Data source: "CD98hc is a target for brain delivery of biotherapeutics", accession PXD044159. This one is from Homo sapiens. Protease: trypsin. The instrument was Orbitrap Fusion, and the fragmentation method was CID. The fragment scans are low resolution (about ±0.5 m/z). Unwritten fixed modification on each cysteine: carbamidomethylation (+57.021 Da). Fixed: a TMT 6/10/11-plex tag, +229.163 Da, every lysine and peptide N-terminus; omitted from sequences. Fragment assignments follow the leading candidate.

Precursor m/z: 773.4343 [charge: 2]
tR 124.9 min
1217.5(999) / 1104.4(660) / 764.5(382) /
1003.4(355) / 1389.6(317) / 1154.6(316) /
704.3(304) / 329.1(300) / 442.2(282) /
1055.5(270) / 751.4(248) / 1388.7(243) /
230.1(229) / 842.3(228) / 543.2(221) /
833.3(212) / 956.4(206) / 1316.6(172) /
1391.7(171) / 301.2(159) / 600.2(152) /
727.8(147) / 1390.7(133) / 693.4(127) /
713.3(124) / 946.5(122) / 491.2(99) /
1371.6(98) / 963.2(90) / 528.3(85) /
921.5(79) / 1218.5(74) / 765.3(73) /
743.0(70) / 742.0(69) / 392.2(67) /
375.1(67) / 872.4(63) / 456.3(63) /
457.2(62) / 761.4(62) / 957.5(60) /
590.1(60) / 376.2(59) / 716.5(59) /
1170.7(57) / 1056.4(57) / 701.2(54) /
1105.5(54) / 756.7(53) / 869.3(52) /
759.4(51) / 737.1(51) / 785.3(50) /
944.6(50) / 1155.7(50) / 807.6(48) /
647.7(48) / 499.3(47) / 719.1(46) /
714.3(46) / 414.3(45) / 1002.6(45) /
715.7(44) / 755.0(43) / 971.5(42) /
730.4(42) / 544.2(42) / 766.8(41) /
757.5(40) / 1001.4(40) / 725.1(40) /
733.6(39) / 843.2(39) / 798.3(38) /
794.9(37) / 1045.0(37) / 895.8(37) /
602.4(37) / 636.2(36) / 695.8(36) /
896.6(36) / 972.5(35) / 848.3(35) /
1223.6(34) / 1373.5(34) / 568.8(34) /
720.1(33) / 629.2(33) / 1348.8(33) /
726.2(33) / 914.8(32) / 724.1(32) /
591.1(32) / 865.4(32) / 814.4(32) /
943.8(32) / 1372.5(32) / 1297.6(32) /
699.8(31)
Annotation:
- 392.2: y3 +CGR
- 491.2: y4 +V
- 704.3: y6 +NV
- 833.3: y7 +E
- 946.5: y8 +L
- 1003.4: y9 +G
- 1104.4: y10 +T
- 1217.5: y11 +L
- 329.1: b1 +V
- 442.2: b2 +L
- 543.2: b3 +T
- 600.2: b4 +G
- 713.3: b5 +L
- 842.3: b6 +E
- 956.4: b7 +N
- 1055.5: b8 +V
- 1154.6: b9 +V
- 1371.6: b11 +CG
- 375.1: y3-NH3
- 1297.6: b10-NH3
- 301.2: a1
- 414.3: a2
- 814.4: a6
- 764.5: precursor-H2O^2
- 544.2: b3 iso1
- 714.3: b5 iso1
- 843.2: b6 iso1
- 957.5: b7 iso1
- 1056.4: b8 iso1
- 1105.5: y10 iso1
- 1155.7: b9 iso1
- 1218.5: y11 iso1
- 1372.5: b11 iso1
Best match: VLTGLENVVCGR
Reliability: 99%
Modified residues: only the fixed ones | Precursor mass error: -0.5 ppm | From protein: Colorectal mutant cancer protein (MCC, P23508) | Species: Homo sapiens | Measured neutral mass: 1544.854 Da | Order not fixed by the main ion series: C10-G11